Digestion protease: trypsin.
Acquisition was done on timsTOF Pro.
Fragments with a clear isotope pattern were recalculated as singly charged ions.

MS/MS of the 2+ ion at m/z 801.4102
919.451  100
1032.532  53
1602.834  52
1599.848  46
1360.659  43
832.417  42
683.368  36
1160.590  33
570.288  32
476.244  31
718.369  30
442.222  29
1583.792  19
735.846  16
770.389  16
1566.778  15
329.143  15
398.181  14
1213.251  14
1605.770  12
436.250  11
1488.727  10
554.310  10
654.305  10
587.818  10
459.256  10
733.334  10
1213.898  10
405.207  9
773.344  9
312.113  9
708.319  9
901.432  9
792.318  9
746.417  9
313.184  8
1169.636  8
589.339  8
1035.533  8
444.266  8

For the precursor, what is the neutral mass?
A neutral mass of 1600.806 Da follows from (m/z − 1.00728) × 2.

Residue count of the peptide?
Number of residues: 14.

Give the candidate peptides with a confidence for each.
LQAEQLSNELATER (confidence 99%)

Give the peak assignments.
y3 (405.207); y4 (476.244); y5 (589.339); y6 (718.369); y7 (832.417); y8 (919.451); y9 (1032.532); y10 (1160.590); y12 (1360.659); y13 (1488.727); b3 (313.184); b4 (442.222); b5 (570.288); b6 (683.368); b7 (770.389); y8-H2O (901.432); y13-H2O²⁺ (735.846); int(QAE) (329.143)

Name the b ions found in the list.
b3, b4, b5, b6 and b7.

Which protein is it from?
Myosin-11 (Myh11, O08638), residues 1764 to 1777.